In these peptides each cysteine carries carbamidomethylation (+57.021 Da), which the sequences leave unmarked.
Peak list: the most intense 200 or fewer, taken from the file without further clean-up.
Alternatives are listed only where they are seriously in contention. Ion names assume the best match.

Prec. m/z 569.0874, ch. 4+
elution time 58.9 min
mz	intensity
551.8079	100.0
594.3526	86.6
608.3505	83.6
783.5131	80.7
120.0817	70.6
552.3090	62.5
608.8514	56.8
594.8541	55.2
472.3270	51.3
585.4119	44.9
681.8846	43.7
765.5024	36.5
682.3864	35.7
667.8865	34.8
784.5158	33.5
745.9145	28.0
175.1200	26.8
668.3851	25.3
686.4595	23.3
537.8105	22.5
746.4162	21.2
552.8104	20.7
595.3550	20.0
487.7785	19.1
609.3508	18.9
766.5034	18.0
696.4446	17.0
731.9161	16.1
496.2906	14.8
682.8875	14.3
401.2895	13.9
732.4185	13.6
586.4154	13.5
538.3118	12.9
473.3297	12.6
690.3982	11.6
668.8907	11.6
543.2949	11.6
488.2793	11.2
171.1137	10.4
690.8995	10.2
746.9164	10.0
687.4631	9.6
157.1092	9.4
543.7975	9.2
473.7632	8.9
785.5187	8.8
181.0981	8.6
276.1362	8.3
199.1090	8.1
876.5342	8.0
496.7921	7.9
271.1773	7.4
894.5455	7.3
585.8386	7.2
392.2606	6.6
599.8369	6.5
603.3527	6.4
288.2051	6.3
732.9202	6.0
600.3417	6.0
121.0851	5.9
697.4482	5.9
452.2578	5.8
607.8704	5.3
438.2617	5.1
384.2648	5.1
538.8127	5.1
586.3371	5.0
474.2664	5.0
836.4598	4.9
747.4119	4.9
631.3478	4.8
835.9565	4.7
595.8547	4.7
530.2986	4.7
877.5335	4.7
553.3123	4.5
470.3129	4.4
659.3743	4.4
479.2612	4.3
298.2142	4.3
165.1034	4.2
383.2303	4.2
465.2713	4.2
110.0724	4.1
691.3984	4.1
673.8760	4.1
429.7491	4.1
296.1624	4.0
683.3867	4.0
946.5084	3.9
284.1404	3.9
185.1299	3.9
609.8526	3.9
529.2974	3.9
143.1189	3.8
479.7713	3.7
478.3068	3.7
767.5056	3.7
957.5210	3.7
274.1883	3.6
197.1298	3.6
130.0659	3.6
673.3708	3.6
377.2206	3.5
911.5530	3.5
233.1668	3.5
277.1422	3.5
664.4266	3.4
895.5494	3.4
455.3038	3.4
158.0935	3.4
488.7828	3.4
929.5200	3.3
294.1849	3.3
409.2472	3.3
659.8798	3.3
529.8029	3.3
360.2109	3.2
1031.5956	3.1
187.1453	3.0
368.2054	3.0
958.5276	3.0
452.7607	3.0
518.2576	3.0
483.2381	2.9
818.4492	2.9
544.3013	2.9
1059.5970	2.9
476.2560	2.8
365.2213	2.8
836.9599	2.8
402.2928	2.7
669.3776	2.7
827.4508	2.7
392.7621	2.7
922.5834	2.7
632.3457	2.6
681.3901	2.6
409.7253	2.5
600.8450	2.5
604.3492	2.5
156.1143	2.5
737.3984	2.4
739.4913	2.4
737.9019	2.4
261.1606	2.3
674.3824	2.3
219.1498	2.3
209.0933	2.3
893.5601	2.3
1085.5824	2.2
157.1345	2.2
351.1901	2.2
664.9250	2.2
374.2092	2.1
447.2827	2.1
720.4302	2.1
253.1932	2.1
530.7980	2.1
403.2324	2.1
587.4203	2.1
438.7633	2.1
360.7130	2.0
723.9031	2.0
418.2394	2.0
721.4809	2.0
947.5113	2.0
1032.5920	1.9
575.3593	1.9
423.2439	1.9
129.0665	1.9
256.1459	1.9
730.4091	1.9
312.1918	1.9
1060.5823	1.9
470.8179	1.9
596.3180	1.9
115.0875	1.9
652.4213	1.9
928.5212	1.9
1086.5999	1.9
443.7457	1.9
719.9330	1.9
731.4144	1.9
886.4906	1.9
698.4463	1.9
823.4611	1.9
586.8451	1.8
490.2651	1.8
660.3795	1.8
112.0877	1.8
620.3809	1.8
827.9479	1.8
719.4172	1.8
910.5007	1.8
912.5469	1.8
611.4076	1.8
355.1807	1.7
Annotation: 175.12 -> y1 | 288.21 -> y2 | 401.29 -> y3 | 472.33 -> y4 | 585.41 -> y5 | 686.46 -> y6 | 783.51 -> y7 | 392.26 -> y7(2+) | 351.19 -> b3 | 620.38 -> b5 | 452.26 -> b7(2+) | 487.78 -> b8(2+) | 551.81 -> b9(2+) | 368.21 -> b9(3+) | 608.35 -> b10(2+) | 681.88 -> b11(2+) | 745.91 -> b12(2+) | 157.11 -> y1-18 | 158.09 -> y1-17 | 271.18 -> y2-17 | 384.26 -> y3-17 | 455.30 -> y4-17 | 765.50 -> y7-18 | 893.56 -> y8-18 | 894.55 -> y8-17 | 447.28 -> y8-18(2+) | 490.27 -> b4-17 | 603.35 -> b5-17 | 886.49 -> b7-17 | 443.75 -> b7-17(2+) | 957.52 -> b8-17 | 479.26 -> b8-17(2+) | 1085.58 -> b9-17 | 543.29 -> b9-17(2+) | 599.84 -> b10-17(2+) | 673.37 -> b11-17(2+) | 737.40 -> b12-17(2+) | 835.96 -> b14-18(2+) | 928.52 -> b16-17(2+) | 157.13 -> internal-IA-28 | 171.11 -> internal-PT-28 | 181.10 -> internal-PT-18 | 185.13 -> internal-IA | 199.11 -> internal-PT | 233.17 -> internal-LF-28 | 256.15 -> internal-PW-28 | 261.16 -> internal-LF | 276.14 -> internal-FQ | 284.14 -> internal-PW | 294.18 -> internal-PTI-18 | 298.21 -> internal-IAL | 312.19 -> internal-PTI | 355.18 -> internal-PWA | 383.23 -> internal-PTIA | 483.24 -> internal-PWAQ | 110.07 -> immonium H | 112.09 -> immonium R-17 | 120.08 -> immonium F | 121.09 -> immonium F M+1 | 277.14 -> internal-FQ M+1 | 392.76 -> y7(2+) M+1 | 402.29 -> y3 M+1 | 452.76 -> b7(2+) M+1 | 473.33 -> y4 M+1 | 488.28 -> b8(2+) M+1 | 488.78 -> b8(2+) M+2 | 543.80 -> b9-17(2+) M+1 | 544.30 -> b9-17(2+) M+2 | 552.31 -> b9(2+) M+1 | 552.81 -> b9(2+) M+2 | 553.31 -> b9(2+) M+3 | 586.42 -> y5 M+1 | 587.42 -> y5 M+2 | 600.34 -> b10-17(2+) M+1 | 600.85 -> b10-17(2+) M+2 | 608.85 -> b10(2+) M+1 | 609.35 -> b10(2+) M+2 | 609.85 -> b10(2+) M+3 | 673.88 -> b11-17(2+) M+1 | 674.38 -> b11-17(2+) M+2 | 682.39 -> b11(2+) M+1 | 682.89 -> b11(2+) M+2 | 683.39 -> b11(2+) M+3 | 687.46 -> y6 M+1 | 737.90 -> b12-17(2+) M+1 | 746.42 -> b12(2+) M+1 | 746.92 -> b12(2+) M+2 | 747.41 -> b12(2+) M+3 | 766.50 -> y7-18 M+1 | 767.51 -> y7-18 M+2 | 784.52 -> y7 M+1 | 785.52 -> y7 M+2 | 836.46 -> b14-18(2+) M+1 | 836.96 -> b14-18(2+) M+2 | 895.55 -> y8-17 M+1 | 958.53 -> b8-17 M+1
Possible sequences: {"RHGRLPWAQLFQPTIALLR": "99%"}
Modified residues: none | Elemental formula: C106H169N33O23 | Calculated mass: 2272.3069 Da | Explained intensity: 66% | Bonds covered: 14 of 18 | Protein: Glutathione hydrolase 5 proenzyme (GGT5, P36269) | Order taken from the database: R1-G3, R4-L5, P6-W7

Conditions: The specimen is from Homo sapiens. Protease: trypsin. MS/MS fragmentation: HCD.